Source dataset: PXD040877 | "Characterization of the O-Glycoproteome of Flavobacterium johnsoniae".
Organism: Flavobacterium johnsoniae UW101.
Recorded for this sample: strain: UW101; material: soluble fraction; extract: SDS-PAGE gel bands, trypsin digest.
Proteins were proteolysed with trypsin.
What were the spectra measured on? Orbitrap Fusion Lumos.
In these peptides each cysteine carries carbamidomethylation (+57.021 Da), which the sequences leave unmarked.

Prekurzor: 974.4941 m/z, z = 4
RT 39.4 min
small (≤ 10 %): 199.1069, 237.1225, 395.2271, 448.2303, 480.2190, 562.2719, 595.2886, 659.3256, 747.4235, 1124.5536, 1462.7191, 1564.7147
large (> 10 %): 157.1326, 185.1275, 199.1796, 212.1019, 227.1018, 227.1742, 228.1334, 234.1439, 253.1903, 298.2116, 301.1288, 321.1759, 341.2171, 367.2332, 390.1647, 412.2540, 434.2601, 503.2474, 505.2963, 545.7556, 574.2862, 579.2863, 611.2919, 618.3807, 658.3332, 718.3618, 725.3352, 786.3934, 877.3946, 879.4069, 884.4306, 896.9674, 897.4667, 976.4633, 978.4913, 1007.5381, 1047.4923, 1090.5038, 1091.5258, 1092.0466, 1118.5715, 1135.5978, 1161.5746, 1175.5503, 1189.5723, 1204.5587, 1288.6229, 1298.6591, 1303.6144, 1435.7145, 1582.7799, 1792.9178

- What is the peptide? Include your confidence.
  LALLNPNVHYHEVNVPEYPLFHYQPYELALSSK (98%)

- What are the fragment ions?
  a2 = 157.1326 | b2 = 185.1275 | internal PE-CO = 199.1069 | internal LL-CO = 199.1796 | internal NP = 212.1019 | internal PE = 227.1018 | internal LL = 227.1742 | internal LN = 228.1334 | y2 = 234.1439 | b3 = 298.2116 | internal HY = 301.1288 | y3 = 321.1759 | internal LLN = 341.2171 | internal PEY = 390.1647 | internal ALLN = 412.2540 | y4 = 434.2601 | internal PNVH = 448.2303 | internal HEVN = 480.2190 | internal EYPL = 503.2474 | y5 = 505.2963 | internal PYELA = 574.2862 | internal PNVHY = 611.2919 | y6 = 618.3807 | internal PLFHY = 658.3332 | y12 2+ = 718.3618 | y7 = 747.4235 | internal PLFHYQ = 786.3934 | y15 2+ = 896.9674 | b16-NH3 2+ = 897.4667 | y16 2+ = 978.4913 | y9 = 1007.5381 | b19-NH3 2+ = 1092.0466 | y10-NH3 = 1118.5715 | y10 = 1135.5978 | y11 = 1298.6591 | y12 = 1435.7145 | y13 = 1582.7799 | y15 = 1792.9178